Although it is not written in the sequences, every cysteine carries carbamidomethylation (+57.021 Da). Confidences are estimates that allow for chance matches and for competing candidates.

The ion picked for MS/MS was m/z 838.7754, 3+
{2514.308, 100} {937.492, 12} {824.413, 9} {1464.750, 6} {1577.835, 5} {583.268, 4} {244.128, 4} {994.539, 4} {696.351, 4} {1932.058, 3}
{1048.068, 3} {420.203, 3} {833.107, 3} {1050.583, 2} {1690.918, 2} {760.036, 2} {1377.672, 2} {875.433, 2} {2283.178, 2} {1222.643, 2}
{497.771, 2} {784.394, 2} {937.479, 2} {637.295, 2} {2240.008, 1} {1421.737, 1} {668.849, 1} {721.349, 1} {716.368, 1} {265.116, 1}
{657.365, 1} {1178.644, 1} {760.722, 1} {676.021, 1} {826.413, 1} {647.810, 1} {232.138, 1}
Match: LVRPDVAENVENQLIQLYGMGR (99%)
Molecular formula: C109H180N32O34S
Precursor mass error: -0.7 ppm
Share of listed intensity explained: 87%
Bond coverage: 11 of 21
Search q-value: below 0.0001
Protein match: DNA-binding protein CPM_1897 (CPM_1897, A0A1N5WTR3)
Taxon: Cuniculiplasma divulgatum
Neutral mass: 2513.304 Da
Marked peaks:
232.138 y2
420.203 y4
583.268 y5
696.351 y6
824.413 y7
937.492 y8
1050.583 y9
1178.644 y10
1421.737 y12
994.539 b9
497.771 b9²⁺
1222.643 b11
668.849 b12²⁺
1464.750 b13
1577.835 b14
1690.918 b15
1932.058 b17
1048.068 b18²⁺
2283.178 b20
833.107 p-NH3³⁺
2514.308 p

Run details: Species of origin: Cuniculiplasma divulgatum. The study asks how the acidophilic archaeon Cuniculiplasma divulgatum responds to a short cold shock. Triplicate exponential cultures grown at 37 °C were split; one half was placed at 0 °C for 3 h while the other half stayed at 37 °C, and intracellular proteomes were compared by label-free quantification. Cells bead-beaten in ammonium bicarbonate with protease inhibitors; RapiGest denaturation, DTT/iodoacetamide, overnight trypsin digestion; glycophosphorylase B standard spiked; nanoACQUITY UPLC with SYNAPT G2-Si label-free quantification. Conditions of this sample: strain: S5 (JCM 30642T); material: cells; medium: modified DSMZ medium 88. Digestion of the proteins employed trypsin.